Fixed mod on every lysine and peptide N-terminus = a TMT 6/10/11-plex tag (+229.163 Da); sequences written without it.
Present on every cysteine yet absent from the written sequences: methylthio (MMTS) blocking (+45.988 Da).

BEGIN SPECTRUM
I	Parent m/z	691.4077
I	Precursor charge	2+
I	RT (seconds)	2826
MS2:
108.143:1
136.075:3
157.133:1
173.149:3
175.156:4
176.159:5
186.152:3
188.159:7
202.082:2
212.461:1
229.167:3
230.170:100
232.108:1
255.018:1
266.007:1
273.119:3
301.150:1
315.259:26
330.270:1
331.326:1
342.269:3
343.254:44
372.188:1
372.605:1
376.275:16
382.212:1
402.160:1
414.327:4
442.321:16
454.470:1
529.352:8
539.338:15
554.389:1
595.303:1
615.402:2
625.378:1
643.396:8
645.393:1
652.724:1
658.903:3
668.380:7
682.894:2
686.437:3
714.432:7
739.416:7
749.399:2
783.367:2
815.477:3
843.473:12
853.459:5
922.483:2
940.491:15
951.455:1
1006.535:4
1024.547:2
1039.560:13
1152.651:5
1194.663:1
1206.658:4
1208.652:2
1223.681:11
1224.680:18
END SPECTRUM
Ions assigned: 136.075 -> imm(Y) | 202.082 -> SN internal | 230.170 -> tag ion | 273.119 -> SNA internal | 301.150 -> VSN internal | 315.259 -> a1+ | 343.254 -> b1+ | 372.188 -> VSNA internal | 376.275 -> y1+ | 402.160 -> SNAE internal | 414.327 -> a2+ | 442.321 -> b2+ | 529.352 -> b3+ | 539.338 -> y2+ | 615.402 -> a4+ | 643.396 -> b4+ | 668.380 -> y3+ | 682.894 -> precursor-NH3++ | 686.437 -> a5+ | 714.432 -> b5+ | 739.416 -> y4+ | 815.477 -> a6+ | 843.473 -> b6+ | 853.459 -> y5+ | 922.483 -> y6-H2O+ | 940.491 -> y6+ | 1006.535 -> b7+ | 1039.560 -> y7+
Ranked matches:
  IVSNAEYK 0.99
Formula: C57[13C]8H106N12[15N]2O18
Mass error: -0.7 ppm
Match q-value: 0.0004
Organism: Oryctolagus cuniculus
Measured neutral mass: 1380.801 Da

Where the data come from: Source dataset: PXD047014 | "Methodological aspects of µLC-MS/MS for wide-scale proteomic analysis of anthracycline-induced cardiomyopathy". Organism: Oryctolagus cuniculus. Conditions of this sample: strain: New Zealand White; material: left ventricular myocardium; tmt channels: daunorubicin-treated and saline control, 3 animals each. The digestion used trypsin. MS instrument: Q Exactive | fragmentation: HCD.